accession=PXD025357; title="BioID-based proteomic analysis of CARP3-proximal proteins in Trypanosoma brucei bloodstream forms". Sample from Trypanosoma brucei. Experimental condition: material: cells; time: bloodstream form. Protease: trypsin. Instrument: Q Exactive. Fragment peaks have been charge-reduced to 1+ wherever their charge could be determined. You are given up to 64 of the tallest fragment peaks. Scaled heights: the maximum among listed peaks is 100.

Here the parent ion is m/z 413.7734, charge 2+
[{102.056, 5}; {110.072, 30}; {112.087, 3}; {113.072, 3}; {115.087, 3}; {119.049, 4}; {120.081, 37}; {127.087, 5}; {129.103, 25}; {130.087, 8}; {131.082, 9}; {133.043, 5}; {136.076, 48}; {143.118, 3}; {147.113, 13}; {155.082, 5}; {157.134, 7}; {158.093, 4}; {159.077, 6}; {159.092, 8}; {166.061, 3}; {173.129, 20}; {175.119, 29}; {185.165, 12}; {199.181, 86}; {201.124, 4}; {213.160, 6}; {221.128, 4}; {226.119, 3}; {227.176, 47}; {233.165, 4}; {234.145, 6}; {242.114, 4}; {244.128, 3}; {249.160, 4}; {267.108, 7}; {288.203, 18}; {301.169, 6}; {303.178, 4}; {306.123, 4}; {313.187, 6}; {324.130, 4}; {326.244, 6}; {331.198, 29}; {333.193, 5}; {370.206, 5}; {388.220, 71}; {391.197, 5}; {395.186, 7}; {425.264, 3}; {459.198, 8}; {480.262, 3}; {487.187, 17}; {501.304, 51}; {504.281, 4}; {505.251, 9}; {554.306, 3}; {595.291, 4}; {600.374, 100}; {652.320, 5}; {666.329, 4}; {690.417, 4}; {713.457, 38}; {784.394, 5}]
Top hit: ILVLGPSK - 0.99
Formula: C39H71N9O10
Precursor mass error: -0.2 ppm
Intensity explained: 58%
Protein: Intraflagellar transport protein 22 (IFT22, Q381A3)
Residues: 8-15
Observed mass: 825.532 Da
Order taken from the database: none
Annotated peaks: y1 (147.113) | y2 (234.145) | y3 (331.198) | y4 (388.220) | y5 (501.304) | y6 (600.374) | y7 (713.457) | b2 (227.176) | b3 (326.244) | y1-H2O (129.103) | y1-NH3 (130.087) | y3-H2O (313.187) | y4-H2O (370.206) | a2 (199.181) | internal GP-CO (127.087) | internal GP (155.082) | internal LV-CO (185.165) | internal LV (213.160) | internal GPS (242.114)